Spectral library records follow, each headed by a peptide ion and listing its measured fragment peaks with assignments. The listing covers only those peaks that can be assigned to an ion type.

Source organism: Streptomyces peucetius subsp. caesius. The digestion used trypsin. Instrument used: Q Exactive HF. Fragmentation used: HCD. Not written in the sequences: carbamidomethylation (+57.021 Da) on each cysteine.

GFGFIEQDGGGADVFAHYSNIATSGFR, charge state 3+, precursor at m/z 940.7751
peak 205.097 / 50 <b2>; peak 215.139 / 10 <IE-CO internal>; peak 228.134 / 18 <NI internal>; peak 243.134 / 13 <IE internal>; peak 262.119 / 100 <b3>;
peak 318.181 / 15 <GFI internal>; peak 358.134 / 9 <QDGG internal>; peak 379.209 / 9 <y3>; peak 381.192 / 88 <a4>; peak 409.188 / 48 <b4>;
peak 466.241 / 13 <y4>; peak 522.271 / 10 <b5>; peak 567.289 / 17 <y5>; peak 626.808 / 13 <y11++>; peak 638.326 / 34 <y6>;
peak 785.392 / 15 <y14++>; peak 865.445 / 14 <y8>; peak 878.428 / 9 <y16++>; peak 906.935 / 10 <y17++>; peak 935.443 / 14 <y18++>;
peak 952.484 / 61 <y9>; peak 963.960 / 42 <y19++>; peak 1021.474 / 26 <y20++>; peak 1076.984 / 30 <y21-NH3++>; peak 1085.500 / 12 <y21++>;
peak 1115.548 / 78 <y10>; peak 1141.011 / 15 <y22-H2O++>; peak 1150.023 / 25 <y22++>; peak 1206.559 / 11 <y23++>; peak 1252.605 / 59 <y11>;
peak 1323.642 / 53 <y12>; peak 1470.713 / 41 <y13>; peak 1684.806 / 10 <y15>
Estimated confidence: 99%

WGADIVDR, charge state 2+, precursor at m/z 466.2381
peak 72.081 / 49 <Imm-V>; peak 86.097 / 100 <Imm-L/I>; peak 88.040 / 6 <Imm-D>; peak 112.087 / 8 <Imm-R-NH3>; peak 157.109 / 8 <y1-H2O>;
peak 158.092 / 9 <y1-NH3>; peak 159.092 / 99 <Imm-W>; peak 175.119 / 68 <y1>; peak 244.110 / 13 <b2>; peak 273.119 / 6 <y2-NH3>;
peak 290.147 / 10 <y2>; peak 389.214 / 26 <y3>; peak 457.723 / 6 <precursor-NH3++>; peak 502.298 / 34 <y4>; peak 617.326 / 15 <y5>;
peak 688.365 / 12 <y6>; peak 745.384 / 34 <y7>
Estimated confidence: 99%

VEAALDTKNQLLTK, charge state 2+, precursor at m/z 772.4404
peak 129.102 / 52 <y1-H2O>; peak 130.087 / 15 <y1-NH3>; peak 147.113 / 29 <y1>; peak 157.134 / 8 <AL-CO internal>; peak 185.128 / 8 <AL internal>;
peak 201.089 / 7 <EA internal>; peak 201.124 / 54 <a2>; peak 229.118 / 100 <b2>; peak 230.150 / 15 <y2-H2O>; peak 248.161 / 53 <y2>;
peak 256.165 / 8 <AAL internal>; peak 272.124 / 16 <EAA internal>; peak 300.155 / 86 <b3>; peak 343.197 / 7 <a4>; peak 361.245 / 20 <y3>;
peak 371.193 / 38 <b4>; peak 385.206 / 8 <EAAL internal>; peak 474.328 / 9 <y4>; peak 484.275 / 7 <b5>; peak 587.347 / 11 <y10++>;
peak 622.865 / 12 <y11++>; peak 658.384 / 36 <y12++>; peak 716.433 / 16 <y6>; peak 763.435 / 8 <precursor-H2O++>; peak 844.522 / 13 <y7>;
peak 945.578 / 29 <y8>; peak 1060.602 / 48 <y9>; peak 1173.687 / 35 <y10>; peak 1183.629 / 7 <b11>; peak 1244.711 / 16 <y11>;
peak 1315.767 / 20 <y12>
Estimated confidence: 99%

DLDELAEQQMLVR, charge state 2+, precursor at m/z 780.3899
peak 158.093 / 11 <y1-NH3>; peak 175.119 / 70 <y1>; peak 201.088 / 7 <AE internal>; peak 201.124 / 82 <a2>; peak 215.140 / 7 <EL-CO internal>;
peak 217.082 / 11 <DE-CO internal>; peak 229.118 / 43 <b2>; peak 243.135 / 6 <EL internal>; peak 245.077 / 56 <DE internal>; peak 274.188 / 28 <y2>;
peak 326.135 / 7 <b3-H2O>; peak 340.152 / 6 <LDE-H2O internal>; peak 344.146 / 38 <b3>; peak 358.162 / 25 <LDE internal>; peak 387.274 / 19 <y3>;
peak 455.175 / 6 <b4-H2O>; peak 473.188 / 26 <b4>; peak 518.315 / 16 <y4>; peak 646.372 / 19 <y5>; peak 757.411 / 9 <y6-NH3>;
peak 774.430 / 38 <y6>; peak 885.464 / 7 <y7-H2O>; peak 903.473 / 55 <y7>; peak 957.492 / 8 <y8-NH3>; peak 974.511 / 100 <y8>;
peak 1087.594 / 34 <y9>; peak 1216.631 / 12 <y10>; peak 1331.663 / 14 <y11>
Estimated confidence: 99%